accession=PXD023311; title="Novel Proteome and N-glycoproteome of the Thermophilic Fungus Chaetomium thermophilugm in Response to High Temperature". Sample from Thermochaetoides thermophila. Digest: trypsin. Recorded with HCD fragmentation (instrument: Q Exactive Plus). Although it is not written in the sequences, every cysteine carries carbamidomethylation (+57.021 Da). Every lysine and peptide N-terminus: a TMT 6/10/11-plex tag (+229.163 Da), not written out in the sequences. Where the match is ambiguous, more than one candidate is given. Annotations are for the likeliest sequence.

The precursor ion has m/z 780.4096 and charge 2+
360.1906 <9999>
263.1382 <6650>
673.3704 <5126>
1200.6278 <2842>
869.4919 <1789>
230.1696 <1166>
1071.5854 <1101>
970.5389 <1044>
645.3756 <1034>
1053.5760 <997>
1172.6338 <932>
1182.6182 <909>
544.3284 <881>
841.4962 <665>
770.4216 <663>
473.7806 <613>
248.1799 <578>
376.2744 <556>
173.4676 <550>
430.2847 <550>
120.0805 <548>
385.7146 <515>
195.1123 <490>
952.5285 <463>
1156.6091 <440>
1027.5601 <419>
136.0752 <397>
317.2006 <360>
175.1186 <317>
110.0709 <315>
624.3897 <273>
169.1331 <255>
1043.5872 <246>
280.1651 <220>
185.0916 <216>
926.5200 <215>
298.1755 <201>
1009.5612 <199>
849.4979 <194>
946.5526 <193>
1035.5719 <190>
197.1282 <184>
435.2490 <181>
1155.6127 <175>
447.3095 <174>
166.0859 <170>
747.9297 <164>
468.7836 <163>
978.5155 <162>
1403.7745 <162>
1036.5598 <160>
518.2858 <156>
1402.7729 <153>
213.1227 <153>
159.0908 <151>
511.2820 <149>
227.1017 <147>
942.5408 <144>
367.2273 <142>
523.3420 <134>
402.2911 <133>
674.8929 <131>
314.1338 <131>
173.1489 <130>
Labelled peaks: 166.0859 -> y1 +F, 263.1382 -> y2 +P, 360.1906 -> y3 +P, 317.2006 -> b1 +S, 430.2847 -> b2 +L, 544.3284 -> b3 +N, 673.3704 -> b4 +E, 770.4216 -> b5 +P, 869.4919 -> b6 +V, 970.5389 -> b7 +T, 1071.5854 -> b8 +T, 1200.6278 -> b9 +E, 952.5285 -> b7-H2O, 1053.5760 -> b8-H2O, 1182.6182 -> b9-H2O, 402.2911 -> a2, 645.3756 -> a4, 841.4962 -> a6, 942.5408 -> a7, 1043.5872 -> a8, 1172.6338 -> a9, 169.1331 -> PV-CO internal, 195.1123 -> PP internal, 197.1282 -> PV internal, 227.1017 -> EP internal, 280.1651 -> PVT-H2O internal, 298.1755 -> PVT internal, 120.0805 -> Imm-F, 230.1696 -> intact tag
Peptide candidates:
#1 SLNEPVTTEPPF, very high, 99%
Mods: only the fixed ones | Monoisotopic mass: 1558.8082 Da | Precursor error: -2.3 ppm | Explained intensity: 82% | Bond coverage: 11 of 11 | Source protein: Putative thij/pfpi family protein (CTHT_0002180, G0RZ96) | Position in protein: 102-113 | Taxon: Chaetomium thermophilum